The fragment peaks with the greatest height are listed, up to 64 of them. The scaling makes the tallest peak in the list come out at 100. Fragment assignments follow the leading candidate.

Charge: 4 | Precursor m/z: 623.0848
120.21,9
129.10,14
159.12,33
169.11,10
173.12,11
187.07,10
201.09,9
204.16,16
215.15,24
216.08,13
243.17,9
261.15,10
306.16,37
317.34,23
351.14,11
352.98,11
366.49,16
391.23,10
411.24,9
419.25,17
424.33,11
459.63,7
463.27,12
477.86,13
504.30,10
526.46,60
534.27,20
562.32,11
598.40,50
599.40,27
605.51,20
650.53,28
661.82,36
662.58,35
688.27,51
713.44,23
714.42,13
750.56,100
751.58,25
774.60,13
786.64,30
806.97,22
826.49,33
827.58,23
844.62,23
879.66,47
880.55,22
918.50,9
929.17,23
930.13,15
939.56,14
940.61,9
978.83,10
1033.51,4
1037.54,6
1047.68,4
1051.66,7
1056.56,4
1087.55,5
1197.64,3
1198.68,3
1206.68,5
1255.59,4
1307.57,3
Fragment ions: 750.56 [y14 2+] | 879.66 [y17 2+] | 159.12 [y3 2+] | 786.64 [y15 2+] | 317.34 [y3 or b6 2+] | 713.44 [y13-H2O 2+] | 929.17 [y18 2+] | 806.97 [y23 3+] | 534.27 [b5] | 204.16 [y2] | 129.10 [y1-H2O] | 939.56 [y9-NH3] | 774.60 [y22 3+] | 187.07 [y2-NH3] | 978.83 [y19 2+] | 169.11 [b2] | 120.21 [immonium F] | 918.50 [b9] | 940.61 [y9-NH3 13C] | 459.63 [b9 2+] | 1087.55 [b21 2+]
Ranked matches:
1. APVEHVVADAGAFLRDAPLQDIGK - 90%
Modified residues: none; Calculated monoisotopic mass: 2488.3074 Da; Precursor mass error: +1.1 ppm; Source protein: RNA-binding protein NOB1 (Nob1, Q8BW10); Location: 2-25; Observed mass: 2488.310 Da; Stretches of unproven order: V3-H5, A8-D9, G11-D21, G23-K24

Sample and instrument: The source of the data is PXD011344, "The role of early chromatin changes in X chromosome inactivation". Sampled organism(s): Mus musculus. Recorded for this sample: strain: TX1072 female embryonic stem cell line or derived clone; material: embryonic stem cell nuclear extract; extract: anti-FLAG immunoprecipitation, on-bead digest. Proteins were digested with trypsin. Instrument: Orbitrap Fusion (fragmentation by HCD). Fragment m/z values are accurate only to about 0.5.